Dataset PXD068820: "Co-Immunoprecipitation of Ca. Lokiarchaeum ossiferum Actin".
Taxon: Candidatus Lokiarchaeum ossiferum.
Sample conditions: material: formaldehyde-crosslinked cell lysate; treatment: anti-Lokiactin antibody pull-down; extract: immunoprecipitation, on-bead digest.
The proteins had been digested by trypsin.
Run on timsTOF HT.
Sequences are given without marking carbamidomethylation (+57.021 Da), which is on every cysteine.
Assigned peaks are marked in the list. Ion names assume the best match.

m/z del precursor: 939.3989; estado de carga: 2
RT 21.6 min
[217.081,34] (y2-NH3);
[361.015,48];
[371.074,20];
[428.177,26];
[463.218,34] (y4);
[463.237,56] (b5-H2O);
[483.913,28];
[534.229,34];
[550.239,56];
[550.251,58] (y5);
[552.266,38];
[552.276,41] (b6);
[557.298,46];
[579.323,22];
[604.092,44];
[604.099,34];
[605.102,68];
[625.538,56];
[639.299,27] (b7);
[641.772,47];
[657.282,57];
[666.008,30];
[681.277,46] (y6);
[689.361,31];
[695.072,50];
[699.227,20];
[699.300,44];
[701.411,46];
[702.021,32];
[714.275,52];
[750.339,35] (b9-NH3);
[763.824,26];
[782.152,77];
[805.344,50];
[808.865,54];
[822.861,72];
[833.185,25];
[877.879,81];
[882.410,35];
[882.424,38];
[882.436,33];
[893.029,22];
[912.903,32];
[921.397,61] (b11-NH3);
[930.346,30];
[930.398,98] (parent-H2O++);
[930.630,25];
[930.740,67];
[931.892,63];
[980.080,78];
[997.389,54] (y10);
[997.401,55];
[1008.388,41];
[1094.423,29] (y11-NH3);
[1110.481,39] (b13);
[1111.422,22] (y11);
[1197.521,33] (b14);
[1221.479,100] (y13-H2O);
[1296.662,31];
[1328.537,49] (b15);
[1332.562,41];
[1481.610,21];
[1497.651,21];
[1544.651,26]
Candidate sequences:
1. APNTPASGANGDGSMSQTQS | high, 85%
2. something unlisted | very low, 15%
Modified residues: none
Precursor mass error: -1.3 ppm
Matched intensity: 29%
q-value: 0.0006
From protein: Protease 1 (P15636)
Protein positions: 287-306